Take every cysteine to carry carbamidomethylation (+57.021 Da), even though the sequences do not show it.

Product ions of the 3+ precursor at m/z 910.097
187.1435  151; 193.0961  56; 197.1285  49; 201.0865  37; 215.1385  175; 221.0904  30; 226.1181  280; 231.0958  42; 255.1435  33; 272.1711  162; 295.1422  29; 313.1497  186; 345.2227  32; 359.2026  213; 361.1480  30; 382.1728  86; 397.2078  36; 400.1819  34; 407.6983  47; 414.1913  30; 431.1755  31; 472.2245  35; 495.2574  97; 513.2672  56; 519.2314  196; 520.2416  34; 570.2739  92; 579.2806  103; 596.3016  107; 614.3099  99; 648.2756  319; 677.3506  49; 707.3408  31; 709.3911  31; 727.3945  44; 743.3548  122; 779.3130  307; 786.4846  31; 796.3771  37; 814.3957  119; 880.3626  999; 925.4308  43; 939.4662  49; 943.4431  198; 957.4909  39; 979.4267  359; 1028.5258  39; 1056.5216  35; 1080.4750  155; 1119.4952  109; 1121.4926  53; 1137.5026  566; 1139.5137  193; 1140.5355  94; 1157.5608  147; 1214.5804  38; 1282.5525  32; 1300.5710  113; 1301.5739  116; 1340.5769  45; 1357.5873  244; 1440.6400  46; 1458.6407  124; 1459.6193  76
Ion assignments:
  272.1711 y2 +PR
  359.2026 y3 +S
  519.2314 y4 +C
  648.2756 y5 +E
  779.3130 y6 +M
  880.3626 y7 +T
  979.4267 y8 +V
  1080.4750 y9 +T
  1137.5026 y10 +G
  1300.5710 y11 +Y
  1357.5873 y12 +G
  1458.6407 y13 +T
  215.1385 b2 +IT
  614.3099 b6
  727.3945 b7 +I
  957.4909 b9 +TE
  1028.5258 b10 +A
  1157.5608 b11 +E
  255.1435 y2-NH3
  1119.4952 y10-H2O
  1282.5525 y11-H2O
  1340.5769 y12-NH3
  1440.6400 y13-H2O
  197.1285 b2-H2O
  596.3016 b6-H2O
  709.3911 b7-H2O
  939.4662 b9-H2O
  1140.5355 b11-NH3
  187.1435 a2
  193.0961 internal GY-CO
  201.0865 internal EA
  221.0904 internal GY
  226.1181 internal PQ
  231.0958 internal TE
  313.1497 internal PQS
  400.1819 internal PQSS
  431.1755 internal TEAE
  513.2672 internal PQSSI
  1301.5739 y11+i
Hits: {"ITPQSSITEAELTGYGTVTMECSPR": 0.99}
Modifications: only the fixed ones
Monoisotopic mass: 2727.2731 Da
Matched intensity: 78%
Bonds covered: 18 of 24
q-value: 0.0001
Observed mass: 2727.269 Da
Stretches of unproven order: I1-T2, P3-S6, T8-E9, P24-R25

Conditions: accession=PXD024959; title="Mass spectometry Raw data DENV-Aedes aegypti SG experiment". Species listed for the study: Aedes aegypti and Dengue virus. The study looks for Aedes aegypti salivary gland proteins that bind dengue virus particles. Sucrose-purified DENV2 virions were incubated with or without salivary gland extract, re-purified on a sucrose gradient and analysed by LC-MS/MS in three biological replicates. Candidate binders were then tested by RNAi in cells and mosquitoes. The proteins underwent trypsin digestion.